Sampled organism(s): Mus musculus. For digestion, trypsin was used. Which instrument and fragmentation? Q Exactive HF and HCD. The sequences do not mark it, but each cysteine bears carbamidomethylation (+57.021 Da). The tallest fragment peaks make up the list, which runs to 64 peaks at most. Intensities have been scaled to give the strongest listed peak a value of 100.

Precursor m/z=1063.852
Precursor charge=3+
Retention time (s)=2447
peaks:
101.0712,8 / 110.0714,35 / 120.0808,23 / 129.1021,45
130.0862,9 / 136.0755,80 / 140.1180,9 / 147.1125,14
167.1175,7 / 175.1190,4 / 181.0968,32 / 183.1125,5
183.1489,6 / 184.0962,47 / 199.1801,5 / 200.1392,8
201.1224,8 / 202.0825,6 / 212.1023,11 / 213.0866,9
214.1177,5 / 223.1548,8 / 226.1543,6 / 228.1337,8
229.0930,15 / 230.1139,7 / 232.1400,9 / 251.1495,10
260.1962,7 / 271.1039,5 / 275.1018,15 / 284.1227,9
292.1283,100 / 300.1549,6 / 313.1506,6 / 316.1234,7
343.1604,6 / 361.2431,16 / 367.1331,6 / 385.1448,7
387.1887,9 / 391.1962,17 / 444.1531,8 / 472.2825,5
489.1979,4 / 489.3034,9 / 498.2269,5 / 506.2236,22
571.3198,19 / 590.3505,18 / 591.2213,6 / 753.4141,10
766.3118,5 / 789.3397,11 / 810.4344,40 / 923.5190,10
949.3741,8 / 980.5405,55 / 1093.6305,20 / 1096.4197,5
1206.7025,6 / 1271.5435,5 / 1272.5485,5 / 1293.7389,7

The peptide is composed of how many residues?
It has 28 residues.

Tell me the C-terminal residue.
Lysine, symbol K.

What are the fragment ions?
y1 +K (147.11), y2 +L (260.20), y3 +T (361.24), y4 +Q (489.30), y5 +T (590.35), y6 +Y (753.41), y7 +G (810.43), y8 +L (923.52), y9 +G (980.54), y10 +I (1093.63), y11 +L (1206.70), y12 +S (1293.74), b2 +YQ (292.13), b3 +V (391.20), b4 +D (506.22), b7 +PDA (789.34), b8 +C (949.37), y1-H2O (129.10), y1-NH3 (130.09), b2-NH3 (275.10), b4-NH3 (489.20), int(SL-H2O) (183.11), int(QV-CO) (200.14), int(SL) (201.12), int(NS) (202.08), int(TQ-H2O) (212.10), int(DP) (213.09), int(VN) (214.12), int(QV) (228.13), int(NN) (229.09), int(TQ) (230.11), int(PDA) (284.12), int(AK(succ)) (300.15), int(NNS) (316.12), int(QVD) (343.16), int(SAK(succ)) (387.19), int(PDAC) (444.15), int(PDACF) (591.22), imm(Q) (101.07), imm(F) (120.08), imm(Y) (136.08)

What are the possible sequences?
YQVDPDACFSAK(succ)VNNSSLIGLGYTQTLK
Assignment confidence: good, 90%

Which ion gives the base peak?
m/z 292.1283 corresponds to b2, i.e. the first 2 residues (YQ), charge 1+.

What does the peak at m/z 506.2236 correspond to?
The peak at m/z 506.2236 is b4: the first 4 residues (YQVD), charge 1+.

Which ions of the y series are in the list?
y1, y2, y3, y4, y5, y6, y7, y8, y9, y10, y11 and y12.

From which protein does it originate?
Non-selective voltage-gated ion channel VDAC1 (Vdac1, Q60932), residues 238 to 265.